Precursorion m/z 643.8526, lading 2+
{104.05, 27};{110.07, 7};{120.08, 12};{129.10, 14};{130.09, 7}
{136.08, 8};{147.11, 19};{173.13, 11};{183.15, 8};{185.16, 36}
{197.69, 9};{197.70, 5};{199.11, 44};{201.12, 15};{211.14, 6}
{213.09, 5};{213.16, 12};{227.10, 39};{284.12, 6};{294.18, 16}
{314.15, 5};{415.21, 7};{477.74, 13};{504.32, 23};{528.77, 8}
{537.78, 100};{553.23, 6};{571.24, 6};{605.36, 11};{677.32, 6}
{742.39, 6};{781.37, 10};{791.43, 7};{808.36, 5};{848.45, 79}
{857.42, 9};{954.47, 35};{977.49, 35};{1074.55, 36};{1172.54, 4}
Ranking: {"VLPEGGETPIFK": "50%", "VLPEGGETPLFK": "50%"}
I/L variants: identical fragment masses.
Measured neutral mass: 1285.691 Da
Explained peaks for the first candidate:
ion	m/z
immonium F	120.08
y1-H2O	129.10
y1-NH3	130.09
y1	147.11
int(LP-CO)	183.15
a2	185.16
int(TP)	199.11
int(LP)	211.14
b2	213.16
int(PE)	227.10
int(PEG)	284.12
y2	294.18
y4	504.32
y10-H2O++	528.77
y10++	537.78
int(PEGGET)	571.24
y5	605.36
y7	791.43
y8	848.45
y9	977.49
y10	1074.55
Probable second peptide in the scan: ISMPDVDLHMK [z=2] - b2 201.12, y3 415.21, y6 742.39, y7 857.42, y8 954.47, y10 1172.54

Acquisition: Sample origin: Homo sapiens. Sample conditions: material: saliva; clinical group: healthy; fraction: 5. Ion dissociation was performed by HCD.